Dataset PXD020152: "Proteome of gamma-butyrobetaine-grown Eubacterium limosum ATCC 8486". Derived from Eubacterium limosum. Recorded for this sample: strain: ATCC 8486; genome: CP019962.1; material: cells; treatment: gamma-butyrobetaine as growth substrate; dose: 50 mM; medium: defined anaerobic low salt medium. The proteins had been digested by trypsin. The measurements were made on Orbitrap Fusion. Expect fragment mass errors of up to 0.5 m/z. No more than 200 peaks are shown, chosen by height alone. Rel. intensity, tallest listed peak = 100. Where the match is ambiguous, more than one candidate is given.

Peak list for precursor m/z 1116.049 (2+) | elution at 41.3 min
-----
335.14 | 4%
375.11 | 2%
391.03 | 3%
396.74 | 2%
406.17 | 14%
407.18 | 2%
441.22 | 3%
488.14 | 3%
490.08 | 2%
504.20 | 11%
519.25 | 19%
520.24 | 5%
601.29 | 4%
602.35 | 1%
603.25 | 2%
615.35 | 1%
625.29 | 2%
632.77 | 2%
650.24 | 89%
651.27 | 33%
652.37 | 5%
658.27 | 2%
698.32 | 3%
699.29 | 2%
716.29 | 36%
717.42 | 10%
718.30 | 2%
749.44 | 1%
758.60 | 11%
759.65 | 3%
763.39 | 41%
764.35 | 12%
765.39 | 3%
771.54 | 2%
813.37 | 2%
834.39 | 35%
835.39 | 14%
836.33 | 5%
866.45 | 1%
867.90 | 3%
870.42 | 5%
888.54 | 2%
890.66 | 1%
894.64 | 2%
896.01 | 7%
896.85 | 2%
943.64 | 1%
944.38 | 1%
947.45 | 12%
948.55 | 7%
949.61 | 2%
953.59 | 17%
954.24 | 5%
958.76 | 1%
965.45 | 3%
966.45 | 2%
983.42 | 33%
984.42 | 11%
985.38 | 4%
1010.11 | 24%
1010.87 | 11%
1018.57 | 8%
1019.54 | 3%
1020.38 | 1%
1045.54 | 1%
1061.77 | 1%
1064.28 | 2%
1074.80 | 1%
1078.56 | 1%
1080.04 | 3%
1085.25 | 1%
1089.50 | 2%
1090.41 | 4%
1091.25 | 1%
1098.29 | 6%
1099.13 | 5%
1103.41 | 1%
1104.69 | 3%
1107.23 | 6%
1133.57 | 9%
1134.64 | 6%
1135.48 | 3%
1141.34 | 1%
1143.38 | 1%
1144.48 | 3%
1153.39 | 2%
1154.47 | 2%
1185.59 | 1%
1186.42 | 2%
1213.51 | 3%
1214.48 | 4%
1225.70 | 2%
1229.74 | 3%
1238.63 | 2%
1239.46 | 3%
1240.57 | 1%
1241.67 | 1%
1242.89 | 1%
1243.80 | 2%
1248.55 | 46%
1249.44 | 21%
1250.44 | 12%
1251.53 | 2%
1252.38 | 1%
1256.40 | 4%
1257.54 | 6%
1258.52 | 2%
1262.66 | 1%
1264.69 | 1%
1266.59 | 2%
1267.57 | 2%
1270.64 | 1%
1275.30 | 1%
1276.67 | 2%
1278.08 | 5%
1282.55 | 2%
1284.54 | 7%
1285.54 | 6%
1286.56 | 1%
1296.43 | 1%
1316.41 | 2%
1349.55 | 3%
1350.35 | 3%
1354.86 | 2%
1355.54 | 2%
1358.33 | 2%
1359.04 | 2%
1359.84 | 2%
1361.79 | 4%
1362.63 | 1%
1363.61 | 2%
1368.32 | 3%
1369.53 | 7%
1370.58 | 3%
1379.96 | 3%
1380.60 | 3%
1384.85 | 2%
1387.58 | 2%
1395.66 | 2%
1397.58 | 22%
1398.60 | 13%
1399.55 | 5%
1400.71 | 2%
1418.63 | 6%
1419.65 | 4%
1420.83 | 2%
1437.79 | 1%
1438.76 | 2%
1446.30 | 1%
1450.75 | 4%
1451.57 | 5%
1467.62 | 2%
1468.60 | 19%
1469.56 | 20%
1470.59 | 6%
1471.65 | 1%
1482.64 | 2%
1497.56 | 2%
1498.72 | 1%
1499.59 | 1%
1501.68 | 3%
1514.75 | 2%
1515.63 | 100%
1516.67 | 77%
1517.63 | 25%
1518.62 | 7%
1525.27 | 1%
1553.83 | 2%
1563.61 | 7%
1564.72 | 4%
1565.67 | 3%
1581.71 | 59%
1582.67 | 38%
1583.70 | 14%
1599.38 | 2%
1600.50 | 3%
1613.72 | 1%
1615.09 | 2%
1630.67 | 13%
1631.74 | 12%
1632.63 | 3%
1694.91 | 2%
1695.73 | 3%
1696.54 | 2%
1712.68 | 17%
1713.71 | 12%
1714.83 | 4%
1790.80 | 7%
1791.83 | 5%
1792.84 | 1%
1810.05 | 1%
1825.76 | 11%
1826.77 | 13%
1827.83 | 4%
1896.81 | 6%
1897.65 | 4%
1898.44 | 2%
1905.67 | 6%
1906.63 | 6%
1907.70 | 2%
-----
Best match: VIIDC[+57.0215]DPGIDDALAIMLAC[+57.0215]R
Certainty: confident, 99%
Modified residues: carbamidomethylation on C5 and carbamidomethylation on C19; Monoisotopic mass: 2230.0796 Da; Cleavages seen: 17 of 19; Neutral mass: 2230.083 Da
What each peak is: y14+ at 1515.63, y5+ at 650.24, y14+ isotope at 1516.67, b15+ at 1581.71, y11+ at 1248.55, y6+ at 763.39, b15+ isotope at 1582.67, b6+ at 716.29, y7+ at 834.39, y5+ isotope at 651.27, b9+ at 983.42, y18++ at 1010.11, b13+ at 1397.58, y11+ isotope at 1249.44, b14+ isotope at 1469.56, b14+ at 1468.60, y4+ at 519.25, b16+ at 1712.68, y17++ at 953.59, y7+ isotope at 835.39, y3+ at 406.17, b13+ isotope at 1398.60, y15+ at 1630.67, b17+ isotope at 1826.77, y15+ isotope at 1631.74, y8+ at 947.45, y6+ isotope at 764.35, b16+ isotope at 1713.71, b17+ at 1825.76, y14++ at 758.60, b9+ isotope at 984.42, b6+ isotope at 717.42, y10+ at 1133.57, y9+ at 1018.57, b12+ at 1284.54, y16+ at 1790.80, y8+ isotope at 948.55, b18+ at 1896.81, y10+ isotope at 1134.64, y13+ at 1418.63, b12+ isotope at 1285.54, y16+ isotope at 1791.83, b8+ at 870.42, y4+ isotope at 520.24, b18+ isotope at 1897.65, b5+ at 601.29, y13+ isotope at 1419.65, y2+ at 335.14, b11+ at 1213.51, b6-H2O+ at 698.32, b4+ at 441.22, b9-H2O+ at 965.45, y9+ isotope at 1019.54, b6-H2O+ isotope at 699.29, y3+ isotope at 407.18, b9-H2O+ isotope at 966.45, b5+ isotope at 602.35